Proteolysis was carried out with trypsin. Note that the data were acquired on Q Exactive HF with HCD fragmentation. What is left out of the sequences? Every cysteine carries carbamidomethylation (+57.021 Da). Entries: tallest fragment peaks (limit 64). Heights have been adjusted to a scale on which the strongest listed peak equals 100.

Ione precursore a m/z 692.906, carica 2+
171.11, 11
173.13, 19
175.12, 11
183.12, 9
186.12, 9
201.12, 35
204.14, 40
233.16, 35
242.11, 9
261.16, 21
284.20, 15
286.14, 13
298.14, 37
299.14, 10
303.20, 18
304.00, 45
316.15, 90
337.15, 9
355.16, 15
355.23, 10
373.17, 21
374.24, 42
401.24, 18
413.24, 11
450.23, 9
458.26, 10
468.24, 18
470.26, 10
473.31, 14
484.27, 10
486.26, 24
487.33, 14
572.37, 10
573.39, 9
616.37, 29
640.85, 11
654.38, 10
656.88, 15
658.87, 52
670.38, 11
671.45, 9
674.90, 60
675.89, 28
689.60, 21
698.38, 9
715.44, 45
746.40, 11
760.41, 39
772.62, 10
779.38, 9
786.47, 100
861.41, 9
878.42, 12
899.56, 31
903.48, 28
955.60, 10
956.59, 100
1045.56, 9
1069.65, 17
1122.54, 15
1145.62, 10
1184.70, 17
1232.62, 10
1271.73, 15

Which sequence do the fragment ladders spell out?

The precursor's neutral mass is 1383.797 Da, given m/z 692.906 and charge 2+.

y series | from C-terminus | start H2O + H+ (19.018):
y2 204.14: +185.12 = tentatively G + K, order unknown
y3 303.20: +99.06 = V
y4 374.24: +71.04 = A
y5 487.33: +113.09 = L/I
y6 616.37: +129.04 = E
y7 715.44: +99.07 = V
y8 786.47: +71.03 = A
y9 899.56: +113.09 = L/I
y10 956.59: +57.03 = G
y12 1184.70: +228.11 = tentatively D + L/I, or E + V, or M + P, order unknown
y13 1271.73: +87.03 = S
Beyond the last y ion, up to the whole peptide (MH+): 113.07 = L/I

Here is the b series, read from the N-terminus and starting from a proton (1.007):
b2 201.12: +200.11 = tentatively L/I + S, or T + V, order unknown
b3 316.15: +115.03 = D
b5 486.26: +170.11 = tentatively A + V, or G + L/I, order unknown
b7 670.38: +184.12 = tentatively A + L/I, order unknown

Joining the ladders at b 316.15 and y 956.59: 113.07 = L/I

These steps get as far as LSDLGLAVELAV{185.12}, leaving the gaps open. Read L as L or I.

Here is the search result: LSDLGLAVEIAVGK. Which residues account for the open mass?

Gap 185.12 -> GK (185.116)
Total: 1383.797 Da calculated, 1383.797 Da from the precursor.

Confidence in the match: 99%
Assigned peaks: 204.14 = y2, 303.20 = y3, 374.24 = y4, 487.33 = y5, 616.37 = y6, 715.44 = y7, 786.47 = y8, 899.56 = y9, 956.59 = y10, 1069.65 = y11, 1184.70 = y12, 1271.73 = y13, 201.12 = b2, 316.15 = b3, 486.26 = b5, 670.38 = b7, 186.12 = y2-H2O, 183.12 = b2-H2O, 298.14 = b3-H2O, 468.24 = b5-H2O, 173.13 = a2, 171.11 = int LG, 284.20 = int LGL, 286.14 = int DLG, 355.23 = int LGLA, 373.17 = int SDLG, 413.24 = int LAVE